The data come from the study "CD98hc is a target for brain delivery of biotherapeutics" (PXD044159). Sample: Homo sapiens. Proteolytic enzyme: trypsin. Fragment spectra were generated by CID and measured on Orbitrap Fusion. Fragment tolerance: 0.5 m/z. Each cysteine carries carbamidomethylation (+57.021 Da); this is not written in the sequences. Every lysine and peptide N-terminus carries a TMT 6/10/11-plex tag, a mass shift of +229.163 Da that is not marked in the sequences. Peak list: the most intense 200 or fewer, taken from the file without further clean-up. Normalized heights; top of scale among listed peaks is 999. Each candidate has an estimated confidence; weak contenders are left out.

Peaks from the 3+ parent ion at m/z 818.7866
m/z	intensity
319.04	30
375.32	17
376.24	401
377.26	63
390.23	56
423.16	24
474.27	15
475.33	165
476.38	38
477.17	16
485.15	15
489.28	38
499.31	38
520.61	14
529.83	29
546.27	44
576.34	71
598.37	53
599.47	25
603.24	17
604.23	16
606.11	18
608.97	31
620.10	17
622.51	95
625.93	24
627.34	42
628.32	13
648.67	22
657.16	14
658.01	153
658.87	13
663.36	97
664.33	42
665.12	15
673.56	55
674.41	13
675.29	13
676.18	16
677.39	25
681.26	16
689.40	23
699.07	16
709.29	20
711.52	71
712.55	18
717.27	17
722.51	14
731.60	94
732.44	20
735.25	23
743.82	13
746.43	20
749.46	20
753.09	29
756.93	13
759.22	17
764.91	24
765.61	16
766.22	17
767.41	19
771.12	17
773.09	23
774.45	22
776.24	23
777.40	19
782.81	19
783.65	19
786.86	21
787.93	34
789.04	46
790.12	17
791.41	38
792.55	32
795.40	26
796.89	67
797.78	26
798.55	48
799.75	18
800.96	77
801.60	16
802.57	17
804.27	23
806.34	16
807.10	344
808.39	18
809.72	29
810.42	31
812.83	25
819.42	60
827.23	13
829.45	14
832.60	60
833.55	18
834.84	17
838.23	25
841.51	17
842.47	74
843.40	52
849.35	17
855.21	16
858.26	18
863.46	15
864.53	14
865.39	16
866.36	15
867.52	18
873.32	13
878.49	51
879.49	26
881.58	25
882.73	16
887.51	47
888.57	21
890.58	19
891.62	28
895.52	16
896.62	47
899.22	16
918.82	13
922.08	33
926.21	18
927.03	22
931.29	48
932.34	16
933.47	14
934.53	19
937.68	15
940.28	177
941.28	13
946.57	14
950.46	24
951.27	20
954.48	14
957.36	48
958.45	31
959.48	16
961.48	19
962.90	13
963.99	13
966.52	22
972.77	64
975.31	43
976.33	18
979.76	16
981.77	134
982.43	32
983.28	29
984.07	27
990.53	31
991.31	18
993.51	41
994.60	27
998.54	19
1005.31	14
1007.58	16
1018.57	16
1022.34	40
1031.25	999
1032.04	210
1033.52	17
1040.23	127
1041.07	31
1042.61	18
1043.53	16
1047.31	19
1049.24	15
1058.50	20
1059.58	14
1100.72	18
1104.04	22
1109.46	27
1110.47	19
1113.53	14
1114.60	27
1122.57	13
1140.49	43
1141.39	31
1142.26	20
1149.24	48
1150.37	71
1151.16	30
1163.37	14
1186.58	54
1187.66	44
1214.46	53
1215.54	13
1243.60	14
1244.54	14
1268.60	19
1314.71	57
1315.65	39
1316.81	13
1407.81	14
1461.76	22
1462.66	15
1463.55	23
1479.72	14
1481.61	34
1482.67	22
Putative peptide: VAVVLMDTQGAFDSQSTVK 99%
Modified residues: only the fixed ones
Elemental formula: C102[13C]8H182N24[15N]2O34S
Monoisotopic mass: 2453.3242 Da
Precursor neutral mass: 2453.338 Da
Residues whose order the peaks leave open: V1-V3, T8-Q9
Peaks accounted for: 376.24 (y1), 377.26 (y1 M+1), 475.33 (y2), 476.38 (y2 M+1), 499.31 (b3), 576.34 (y3), 598.37 (b4), 599.47 (b4 M+1), 622.51 (b10^2), 658.01 (b11^2), 663.36 (y4), 664.33 (y4 M+1), 711.52 (b5), 712.55 (b5 M+1), 731.60 (b12^2), 749.46 (y12^2), 774.45 (y5-NH3), 791.41 (y5), 807.10 (y13^2), 842.47 (b6), 843.40 (b6 M+1), 878.49 (y6), 879.49 (y6 M+1), 940.28 (b16^2), 981.77 (b17-H2O^2), 993.51 (y7), 994.60 (y7 M+1), 1031.25 (b18-H2O^2), 1040.23 (b18^2), 1140.49 (y8), 1141.39 (y8 M+1), 1186.58 (b9), 1187.66 (b9 M+1), 1314.71 (b11), 1315.65 (b11 M+1), 1461.76 (b12), 1462.66 (b12 M+1)